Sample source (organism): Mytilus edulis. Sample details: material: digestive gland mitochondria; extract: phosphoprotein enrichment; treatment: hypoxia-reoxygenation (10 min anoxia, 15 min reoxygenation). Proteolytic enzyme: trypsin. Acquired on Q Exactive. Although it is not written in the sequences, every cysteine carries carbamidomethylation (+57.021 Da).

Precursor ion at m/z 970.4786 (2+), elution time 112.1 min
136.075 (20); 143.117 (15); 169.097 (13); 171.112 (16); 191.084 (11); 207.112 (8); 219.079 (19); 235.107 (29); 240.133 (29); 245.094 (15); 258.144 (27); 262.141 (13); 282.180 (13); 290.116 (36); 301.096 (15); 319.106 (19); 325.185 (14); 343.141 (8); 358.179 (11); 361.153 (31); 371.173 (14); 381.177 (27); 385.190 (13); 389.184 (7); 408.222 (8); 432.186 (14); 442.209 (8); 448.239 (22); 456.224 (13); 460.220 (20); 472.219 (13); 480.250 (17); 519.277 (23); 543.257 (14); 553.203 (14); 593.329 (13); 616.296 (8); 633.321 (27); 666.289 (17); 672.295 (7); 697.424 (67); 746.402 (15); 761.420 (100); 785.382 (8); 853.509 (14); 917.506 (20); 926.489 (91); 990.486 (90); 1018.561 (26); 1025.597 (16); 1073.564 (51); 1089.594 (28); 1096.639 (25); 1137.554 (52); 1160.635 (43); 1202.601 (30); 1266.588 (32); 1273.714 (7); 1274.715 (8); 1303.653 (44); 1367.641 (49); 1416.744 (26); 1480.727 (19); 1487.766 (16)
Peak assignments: y2 262.141, y4 448.239, y5 519.277, y6 633.321, y7 746.402, y9 990.486, y10 1137.554, y11 1266.588, y12 1367.641, y13 1480.727, b2 171.112, b3 258.144, b4 389.184, b5 460.220, y6-NH3 616.296, y9-CH4SO 926.489, y10-CH4SO 1073.564, y11-CH4SO 1202.601, y12-CH4SO 1303.653, y14-CH4SO 1487.766, b3-H2O 240.133, b4-H2O 371.173, b5-H2O 442.209, b8-H2O 785.382, a2 143.117, SMA internal 290.116, PM(ox)L internal 358.179, PM(ox)LN internal 472.219, PM(ox)LNA internal 543.257
Assignment: AVSMALTEFPM(ox)LNASVDK
How sure: 0.99
Modified residues: oxidation on M11; Molecular formula: C84H138N20O28S2; Calculated monoisotopic mass: 1938.9431 Da; Matched intensity: 52%; Order not shown by the fragments: A1-V2, P10-M11, S15-V16, D17-K18
Probably mixed in: YAICSAIAATGVPALVM(ox)SK, charge 2, m/z 970.01; its peaks: b2 235.107, y3 381.177, y4 480.250, y5 593.329, b6 666.289, y7 761.420, y9 917.506, y10 1018.561, y11 1089.594, y12 1160.635, y13 1273.714